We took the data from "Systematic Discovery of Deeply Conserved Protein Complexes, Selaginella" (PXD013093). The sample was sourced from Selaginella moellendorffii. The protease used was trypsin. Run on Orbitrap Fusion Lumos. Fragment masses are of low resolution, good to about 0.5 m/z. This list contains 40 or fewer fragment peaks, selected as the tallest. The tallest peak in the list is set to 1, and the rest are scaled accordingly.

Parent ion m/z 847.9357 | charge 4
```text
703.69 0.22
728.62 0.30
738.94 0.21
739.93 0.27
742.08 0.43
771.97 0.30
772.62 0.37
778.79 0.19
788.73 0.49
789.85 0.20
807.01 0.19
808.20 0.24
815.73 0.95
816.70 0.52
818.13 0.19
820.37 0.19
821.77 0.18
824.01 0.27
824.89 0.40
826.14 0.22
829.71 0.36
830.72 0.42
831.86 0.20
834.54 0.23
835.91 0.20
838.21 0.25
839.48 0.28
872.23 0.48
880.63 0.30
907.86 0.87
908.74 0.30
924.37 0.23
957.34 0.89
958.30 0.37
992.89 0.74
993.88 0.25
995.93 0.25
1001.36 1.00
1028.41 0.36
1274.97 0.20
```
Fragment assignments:
* 771.97 = y14++
* 872.23 = y16++
* 907.86 = y17++
* 957.34 = y18++
* 992.89 = y19++
* 1028.41 = y20++
* 703.69 = b13++
* 738.94 = b14++
* 788.73 = b15++
* 824.01 = b16++
* 880.63 = b17++
* 924.37 = b18++
* 995.93 = b20++
* 728.62 = y21+++ or y13++
Ranked matches:
#1 LFQPHKPVTTGQAAVALSSGEASEHIGEELER: 0.90
Molecular formula: C147H234N42O50
Bonds covered: 8 of 31
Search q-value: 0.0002
Measured neutral mass: 3387.714 Da
Order not shown by the fragments: L1-Q12, S19-G20, E21-R32